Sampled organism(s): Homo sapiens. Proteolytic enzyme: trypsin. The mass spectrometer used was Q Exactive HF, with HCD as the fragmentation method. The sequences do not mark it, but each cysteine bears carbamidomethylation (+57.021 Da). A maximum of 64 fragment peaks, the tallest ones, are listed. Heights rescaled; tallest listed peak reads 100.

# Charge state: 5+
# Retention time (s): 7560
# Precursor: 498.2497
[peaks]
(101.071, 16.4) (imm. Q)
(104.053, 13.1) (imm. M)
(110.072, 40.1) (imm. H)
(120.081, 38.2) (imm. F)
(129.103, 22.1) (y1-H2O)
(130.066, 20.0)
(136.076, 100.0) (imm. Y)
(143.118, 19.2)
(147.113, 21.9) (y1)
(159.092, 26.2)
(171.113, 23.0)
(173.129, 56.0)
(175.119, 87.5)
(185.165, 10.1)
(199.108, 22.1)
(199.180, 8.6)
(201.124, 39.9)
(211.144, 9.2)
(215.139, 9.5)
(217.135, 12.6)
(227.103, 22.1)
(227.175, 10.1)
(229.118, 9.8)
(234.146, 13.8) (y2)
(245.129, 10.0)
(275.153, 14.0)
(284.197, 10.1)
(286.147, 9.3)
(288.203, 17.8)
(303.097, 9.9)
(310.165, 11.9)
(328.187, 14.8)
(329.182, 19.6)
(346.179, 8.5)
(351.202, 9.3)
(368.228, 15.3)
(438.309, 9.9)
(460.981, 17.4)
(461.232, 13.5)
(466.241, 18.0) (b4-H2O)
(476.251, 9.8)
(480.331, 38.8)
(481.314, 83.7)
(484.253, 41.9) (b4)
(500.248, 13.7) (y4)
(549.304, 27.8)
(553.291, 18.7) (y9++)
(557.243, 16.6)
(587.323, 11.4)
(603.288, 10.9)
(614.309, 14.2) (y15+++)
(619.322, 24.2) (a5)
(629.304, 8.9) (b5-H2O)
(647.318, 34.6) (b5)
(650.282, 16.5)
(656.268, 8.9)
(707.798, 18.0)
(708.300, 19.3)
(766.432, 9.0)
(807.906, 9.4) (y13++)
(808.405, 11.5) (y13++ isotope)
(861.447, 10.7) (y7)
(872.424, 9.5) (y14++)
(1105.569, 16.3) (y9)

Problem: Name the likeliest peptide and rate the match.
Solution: ERPTYPELMQHPFFTLHESK
Est. probability: 99%